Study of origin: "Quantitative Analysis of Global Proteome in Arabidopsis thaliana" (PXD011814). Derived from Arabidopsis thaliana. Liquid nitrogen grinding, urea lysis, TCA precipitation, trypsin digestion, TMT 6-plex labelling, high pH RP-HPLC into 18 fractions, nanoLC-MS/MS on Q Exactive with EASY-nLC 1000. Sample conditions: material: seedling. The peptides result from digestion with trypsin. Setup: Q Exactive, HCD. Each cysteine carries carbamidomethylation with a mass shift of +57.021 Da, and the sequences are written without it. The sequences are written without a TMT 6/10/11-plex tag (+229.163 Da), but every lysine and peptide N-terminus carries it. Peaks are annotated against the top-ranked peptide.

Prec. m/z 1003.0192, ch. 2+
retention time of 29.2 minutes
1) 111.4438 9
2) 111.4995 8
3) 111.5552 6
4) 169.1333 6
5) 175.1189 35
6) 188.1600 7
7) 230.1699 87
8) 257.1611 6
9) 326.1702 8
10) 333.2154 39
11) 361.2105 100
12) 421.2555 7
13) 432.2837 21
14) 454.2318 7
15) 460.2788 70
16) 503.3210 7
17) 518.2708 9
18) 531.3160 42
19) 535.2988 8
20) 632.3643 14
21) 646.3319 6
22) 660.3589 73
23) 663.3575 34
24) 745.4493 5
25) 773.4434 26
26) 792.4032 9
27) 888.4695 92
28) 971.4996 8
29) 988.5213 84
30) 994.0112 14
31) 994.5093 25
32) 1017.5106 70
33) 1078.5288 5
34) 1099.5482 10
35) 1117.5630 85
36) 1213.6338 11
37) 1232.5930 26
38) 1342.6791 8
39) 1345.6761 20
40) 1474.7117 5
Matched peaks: 175.1189 is y1 +R, 421.2555 is y3 +FV, 535.2988 is y4 +N, 663.3575 is y5 +Q, 792.4032 is y6 +E, 988.5213 is y8 +PV, 1117.5630 is y9 +E, 1232.5930 is y10 +D, 1345.6761 is y11 +L, 1474.7117 is y12 +E, 361.2105 is b1 +M, 460.2788 is b2 +V, 531.3160 is b3 +A, 660.3589 is b4 +E, 773.4434 is b5 +L, 888.4695 is b6 +D, 1017.5106 is b7 +E, 1213.6338 is b9 +PV, 1342.6791 is b10 +E, 257.1611 is y2-NH3, 518.2708 is y4-NH3, 646.3319 is y5-NH3, 971.4996 is y8-NH3, 1099.5482 is y9-H2O, 333.2154 is a1, 432.2837 is a2, 503.3210 is a3, 632.3643 is a4, 745.4493 is a5, 994.0112 is parent-H2O(2+), 994.5093 is parent-NH3(2+), 326.1702 is int EPV, 454.2318 is int PVEQ, 230.1699 is cleaved tag
Top candidate: MVAELDEPVEQNFVR
How sure: secure
Other possibilities: -
Monoisotopic mass: 2004.0189 Da | Mass error: +2.5 ppm | Share of listed intensity explained: 96% | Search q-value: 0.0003 | Order taken from the database: P8-V9, F13-V14